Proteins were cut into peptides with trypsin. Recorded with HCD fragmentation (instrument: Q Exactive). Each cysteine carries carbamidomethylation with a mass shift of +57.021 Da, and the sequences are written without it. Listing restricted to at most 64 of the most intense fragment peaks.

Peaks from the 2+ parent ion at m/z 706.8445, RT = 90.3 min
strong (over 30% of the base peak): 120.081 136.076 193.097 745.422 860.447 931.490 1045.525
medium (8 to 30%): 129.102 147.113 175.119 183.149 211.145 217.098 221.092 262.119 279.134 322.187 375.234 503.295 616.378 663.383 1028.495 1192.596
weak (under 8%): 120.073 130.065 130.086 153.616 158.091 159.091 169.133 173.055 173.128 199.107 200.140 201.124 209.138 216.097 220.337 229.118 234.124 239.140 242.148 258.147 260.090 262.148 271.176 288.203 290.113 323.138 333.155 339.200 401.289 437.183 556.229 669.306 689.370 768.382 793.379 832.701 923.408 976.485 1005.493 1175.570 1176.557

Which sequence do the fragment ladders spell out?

The neutral mass of the precursor (m/z 706.8445, 2+) is 1411.674 Da.

y ions read from the C-terminal end; the starting point is water plus a proton (19.018):
y1 175.119: +156.101 = R
y2 288.203: +113.084 = L/I
y3 375.234: +87.031 = S
y4 503.295: +128.061 = Q
y5 616.378: +113.083 = L/I
y6 745.422: +129.044 = E
y7 860.447: +115.025 = D
y8 931.490: +71.043 = A
y9 1045.525: +114.035 = N
y10 1192.596: +147.071 = F
Difference between MH+ and the last y ion: 220.09 = a mass that would fit G + Y

Combined: <220.09>FNADELQSLR. These steps give only the mass of each gap. L stands for leucine or isoleucine, which have the same mass.

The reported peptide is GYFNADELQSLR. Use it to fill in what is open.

- GY: calculated 220.085, observed 220.09
Peptide mass: 1411.673 Da (calculated).

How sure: 0.99
Peaks accounted for: imm. F 120.081 | imm. Y 136.076 | y1-NH3 158.091 | internal SL-CO 173.128 | y1 175.119 | a2 193.097 | internal SL 201.124 | internal QS 216.097 | b2 221.092 | internal FN-CO 234.124 | internal LQ 242.148 | internal FN 262.119 | y2-NH3 271.176 | y2 288.203 | internal FNA 333.155 | y3 375.234 | y4 503.295 | y5 616.378 | y6 745.422 | y7 860.447 | y8 931.490 | y9-NH3 1028.495 | y9 1045.525 | y10-NH3 1175.570 | y10 1192.596